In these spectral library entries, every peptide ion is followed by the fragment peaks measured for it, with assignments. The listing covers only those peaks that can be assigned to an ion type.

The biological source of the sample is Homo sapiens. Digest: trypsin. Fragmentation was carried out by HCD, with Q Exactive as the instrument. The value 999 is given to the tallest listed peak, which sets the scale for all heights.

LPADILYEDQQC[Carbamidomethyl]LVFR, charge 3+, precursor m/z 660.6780
175.122 637 y1
322.193 588 y2
397.210 419 b4
421.263 496 y3
510.306 576 b5
534.342 434 y4
623.386 419 b6
694.375 999 y5
822.436 490 y6
Certainty: almost certain